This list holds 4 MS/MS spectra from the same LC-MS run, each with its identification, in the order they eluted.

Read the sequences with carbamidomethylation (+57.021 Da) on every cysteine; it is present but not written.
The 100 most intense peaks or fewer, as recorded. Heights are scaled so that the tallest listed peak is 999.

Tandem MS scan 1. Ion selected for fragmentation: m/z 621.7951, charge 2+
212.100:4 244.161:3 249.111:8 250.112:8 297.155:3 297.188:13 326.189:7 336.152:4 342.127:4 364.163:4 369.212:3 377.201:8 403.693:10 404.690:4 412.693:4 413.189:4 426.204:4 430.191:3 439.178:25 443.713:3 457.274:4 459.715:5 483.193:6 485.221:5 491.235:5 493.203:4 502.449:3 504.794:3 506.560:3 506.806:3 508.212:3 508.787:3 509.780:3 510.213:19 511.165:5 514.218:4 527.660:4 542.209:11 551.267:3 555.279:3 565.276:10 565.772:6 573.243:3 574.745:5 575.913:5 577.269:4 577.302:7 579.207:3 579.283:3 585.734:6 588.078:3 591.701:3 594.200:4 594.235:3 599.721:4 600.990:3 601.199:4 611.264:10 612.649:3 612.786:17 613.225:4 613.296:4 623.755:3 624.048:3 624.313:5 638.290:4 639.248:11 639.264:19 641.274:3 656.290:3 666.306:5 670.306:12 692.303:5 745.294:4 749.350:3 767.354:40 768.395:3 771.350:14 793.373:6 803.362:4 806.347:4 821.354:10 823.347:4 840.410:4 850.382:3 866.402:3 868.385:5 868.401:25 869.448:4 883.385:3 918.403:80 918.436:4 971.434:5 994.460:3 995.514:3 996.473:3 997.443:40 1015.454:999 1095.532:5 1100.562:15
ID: GGLPPEDAEKTE
Chance of being right: 90%
Mods: none
Monoisotopic mass: 1241.5776 Da
Matched intensity: 72%
Ion assignments: 1015.454 = y9; 918.403 = y8; 997.443 = y9-18; 639.264 = int PPEDAE; 612.786 = precursor-18(2+); 670.306 = int PEDAEK; 542.209 = int PEDAE; 821.354 = y7; 377.201 = y3; 249.111 = y2; 1095.532 = b11; 692.303 = y6; 666.306 = b7; 459.715 = y8(2+); 342.127 = int PED; 866.402 = b9

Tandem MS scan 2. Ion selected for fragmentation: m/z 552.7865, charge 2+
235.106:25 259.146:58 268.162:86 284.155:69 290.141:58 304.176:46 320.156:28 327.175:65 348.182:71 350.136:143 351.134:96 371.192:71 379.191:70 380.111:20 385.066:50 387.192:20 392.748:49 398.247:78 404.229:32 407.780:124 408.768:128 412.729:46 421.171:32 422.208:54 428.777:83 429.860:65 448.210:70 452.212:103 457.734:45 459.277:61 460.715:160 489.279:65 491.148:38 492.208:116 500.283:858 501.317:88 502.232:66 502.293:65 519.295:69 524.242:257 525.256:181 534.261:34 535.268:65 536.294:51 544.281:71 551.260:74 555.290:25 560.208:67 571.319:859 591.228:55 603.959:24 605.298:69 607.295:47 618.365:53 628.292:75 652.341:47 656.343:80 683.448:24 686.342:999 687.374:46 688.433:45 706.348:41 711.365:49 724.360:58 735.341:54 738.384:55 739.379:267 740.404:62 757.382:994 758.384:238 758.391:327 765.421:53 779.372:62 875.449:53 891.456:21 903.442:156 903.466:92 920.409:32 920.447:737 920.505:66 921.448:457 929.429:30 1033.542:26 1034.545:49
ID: ALYADAPIDR
Chance of being right: 99%
Mods: none
Monoisotopic mass: 1103.5611 Da
Matched intensity: 60%
Ion assignments: 686.342 = y6; 757.382 = y7; 571.319 = y5; 500.283 = y4; 920.447 = y8; 921.448 = y8 iso1; 758.391 = y7 iso1; 739.379 = y7-18; 758.384 = y7 iso1; 350.136 = int YAD; 452.212 = y8-17(2+); 544.281 = precursor-17(2+); 379.191 = y7(2+); 605.298 = b6; 290.141 = y2; 534.261 = b5; 421.171 = int YADA; 1033.542 = y9; 235.106 = int YA

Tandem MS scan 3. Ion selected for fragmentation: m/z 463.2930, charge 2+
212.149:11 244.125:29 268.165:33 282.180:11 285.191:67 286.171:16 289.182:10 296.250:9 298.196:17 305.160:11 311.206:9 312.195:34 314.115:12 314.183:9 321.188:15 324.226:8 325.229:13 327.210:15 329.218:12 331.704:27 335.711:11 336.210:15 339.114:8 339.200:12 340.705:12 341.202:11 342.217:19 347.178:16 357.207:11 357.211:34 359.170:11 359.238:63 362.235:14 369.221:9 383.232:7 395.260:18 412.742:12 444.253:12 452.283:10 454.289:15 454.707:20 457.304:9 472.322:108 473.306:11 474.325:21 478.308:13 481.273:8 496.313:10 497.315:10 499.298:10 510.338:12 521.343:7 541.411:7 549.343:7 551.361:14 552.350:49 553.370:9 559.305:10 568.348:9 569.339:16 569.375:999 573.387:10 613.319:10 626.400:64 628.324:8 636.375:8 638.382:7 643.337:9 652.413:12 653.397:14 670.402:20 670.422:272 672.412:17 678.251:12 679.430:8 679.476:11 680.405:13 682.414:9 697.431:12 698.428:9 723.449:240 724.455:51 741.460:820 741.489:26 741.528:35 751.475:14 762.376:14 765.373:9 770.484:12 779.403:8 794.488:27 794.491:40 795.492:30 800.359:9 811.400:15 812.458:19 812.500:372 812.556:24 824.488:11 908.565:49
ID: LAATPLIAR
Chance of being right: 99%
Mods: none
Monoisotopic mass: 924.5757 Da
Matched intensity: 73%
Ion assignments: 569.375 = y5; 741.460 = y7; 812.500 = y8; 670.422 = y6; 723.449 = y7-18; 472.322 = y4; 285.191 = y5(2+); 359.238 = y3; 724.455 = y7-18 iso1; 552.350 = y5-17; 357.211 = b4; 794.488 = y8-18; 395.260 = int PLIA; 454.289 = precursor-18(2+); 653.397 = y6-17; 751.475 = b8; 339.200 = b4-18; 652.413 = y6-18; 329.218 = a4; 335.711 = y6(2+); 324.226 = int PLI; 549.343 = b6-18

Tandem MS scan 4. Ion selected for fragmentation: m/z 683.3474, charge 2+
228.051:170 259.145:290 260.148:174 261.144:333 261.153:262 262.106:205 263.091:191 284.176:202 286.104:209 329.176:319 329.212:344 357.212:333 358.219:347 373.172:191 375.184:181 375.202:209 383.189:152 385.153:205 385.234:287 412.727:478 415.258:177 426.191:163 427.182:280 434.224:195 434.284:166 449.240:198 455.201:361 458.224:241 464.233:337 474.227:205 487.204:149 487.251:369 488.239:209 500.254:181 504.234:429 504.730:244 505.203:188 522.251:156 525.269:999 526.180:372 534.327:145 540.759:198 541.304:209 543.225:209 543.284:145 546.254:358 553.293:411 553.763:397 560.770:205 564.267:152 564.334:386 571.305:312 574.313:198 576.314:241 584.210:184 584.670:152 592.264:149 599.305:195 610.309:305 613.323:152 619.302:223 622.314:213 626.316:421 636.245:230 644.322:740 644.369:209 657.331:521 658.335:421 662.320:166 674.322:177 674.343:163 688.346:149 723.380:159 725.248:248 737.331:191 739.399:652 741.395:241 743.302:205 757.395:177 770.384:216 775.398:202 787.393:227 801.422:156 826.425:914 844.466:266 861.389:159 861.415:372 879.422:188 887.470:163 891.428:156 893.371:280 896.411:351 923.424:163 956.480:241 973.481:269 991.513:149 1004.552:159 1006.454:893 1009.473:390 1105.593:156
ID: SVAVADTLSFLNE
Chance of being right: 99%
Mods: none
Monoisotopic mass: 1364.6824 Da
Matched intensity: 25%
Ion assignments: 525.269 = b6-18; 826.425 = b9-18; 644.322 = b7; 739.399 = b8-18; 504.234 = y4-18; 626.316 = b7-18; 1009.473 = y9; 357.212 = b4; 973.481 = b10-18; 375.202 = int FLN; 262.106 = y2; 449.240 = int TLSF; 375.184 = y3; 757.395 = b8; 674.343 = precursor-18(2+); 522.251 = y4; 592.264 = y5-17; 991.513 = b10; 543.284 = b6

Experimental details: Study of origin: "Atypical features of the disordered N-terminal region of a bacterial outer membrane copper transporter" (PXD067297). The material is from Caulobacter vibrioides NA1000. The sample: strain: NA1000; medium: PYE. The sample was digested using trypsin. Recorded on timsTOF Pro.